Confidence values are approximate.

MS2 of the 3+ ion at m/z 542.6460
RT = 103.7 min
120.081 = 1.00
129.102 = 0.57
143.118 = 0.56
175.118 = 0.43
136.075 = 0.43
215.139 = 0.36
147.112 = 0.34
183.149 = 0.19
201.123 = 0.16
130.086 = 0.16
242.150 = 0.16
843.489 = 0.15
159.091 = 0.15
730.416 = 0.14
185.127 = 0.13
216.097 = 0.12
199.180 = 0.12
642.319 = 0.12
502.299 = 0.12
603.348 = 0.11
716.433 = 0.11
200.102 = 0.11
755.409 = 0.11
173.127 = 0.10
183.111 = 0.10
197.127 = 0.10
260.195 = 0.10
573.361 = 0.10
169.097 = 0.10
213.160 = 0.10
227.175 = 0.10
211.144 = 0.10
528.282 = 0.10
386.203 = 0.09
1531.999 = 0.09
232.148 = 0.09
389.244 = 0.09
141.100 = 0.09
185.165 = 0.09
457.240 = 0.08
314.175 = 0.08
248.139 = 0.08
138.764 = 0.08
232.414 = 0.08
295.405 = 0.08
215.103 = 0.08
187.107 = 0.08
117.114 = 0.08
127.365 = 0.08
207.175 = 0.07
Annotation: [(147.11, "y1"), (260.20, "y2"), (389.24, "y3"), (573.36, "y5"), (242.15, "b2"), (457.24, "b4"), (528.28, "b5"), (642.32, "b6"), (755.41, "b7"), (129.10, "y1-H2O"), (130.09, "y1-NH3"), (143.12, "a1")]
Proposed peptide: (+57.02)-LASQANIAQVLAELK (70%)
Precursor neutral mass: 1624.916 Da

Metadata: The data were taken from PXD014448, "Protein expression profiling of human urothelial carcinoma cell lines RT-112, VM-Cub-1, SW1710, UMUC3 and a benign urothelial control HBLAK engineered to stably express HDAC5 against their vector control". The sample was sourced from Homo sapiens. Experimental condition: strain: UM-UC-3; material: cultured cells; genotype: empty vector control; health: urothelial carcinoma; medium: DMEM GlutaMAX with 10% fetal calf serum. Digest: trypsin. Mass spectrometer: Q Exactive. Fragmentation method: HCD.